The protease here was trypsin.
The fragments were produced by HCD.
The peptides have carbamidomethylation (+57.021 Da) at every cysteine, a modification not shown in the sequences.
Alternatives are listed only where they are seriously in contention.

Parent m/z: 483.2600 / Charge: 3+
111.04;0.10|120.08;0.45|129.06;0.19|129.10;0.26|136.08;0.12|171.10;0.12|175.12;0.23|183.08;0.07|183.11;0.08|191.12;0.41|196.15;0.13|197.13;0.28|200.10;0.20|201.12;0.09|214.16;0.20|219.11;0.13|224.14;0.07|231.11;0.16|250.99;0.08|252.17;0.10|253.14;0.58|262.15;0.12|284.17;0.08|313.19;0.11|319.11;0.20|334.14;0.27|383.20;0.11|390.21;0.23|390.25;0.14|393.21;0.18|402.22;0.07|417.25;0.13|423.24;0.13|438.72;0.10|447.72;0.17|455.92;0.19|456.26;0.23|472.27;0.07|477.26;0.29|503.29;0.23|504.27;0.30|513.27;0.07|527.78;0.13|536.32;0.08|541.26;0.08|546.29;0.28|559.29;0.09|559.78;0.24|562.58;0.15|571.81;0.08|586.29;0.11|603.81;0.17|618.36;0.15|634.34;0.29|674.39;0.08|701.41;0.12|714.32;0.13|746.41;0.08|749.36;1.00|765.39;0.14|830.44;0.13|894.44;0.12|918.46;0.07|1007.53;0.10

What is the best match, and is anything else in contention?
QLAQIEM[+15.9949]DLKSR, probability 99%

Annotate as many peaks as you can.
175.12	y1 +R
262.15	y2 +S
390.25	y3 +K
252.17	y4 2+ +L
618.36	y5 +D
765.39	y6 +M[+15.9949]
383.20	y6 2+
894.44	y7 +E
447.72	y7 2+
1007.53	y8 +I
504.27	y8 2+
603.81	y10 2+ +AQ
313.19	b3 +QLA
830.44	y7-CH4SO
438.72	y7-H2O 2+
472.27	y8-CH4SO 2+
559.29	y9-H2O 2+
559.78	y9-NH3 2+
571.81	y10-CH4SO 2+
224.14	b2-H2O
423.24	b4-H2O
536.32	b5-H2O
214.16	a2
477.26	precursor-H2O 3+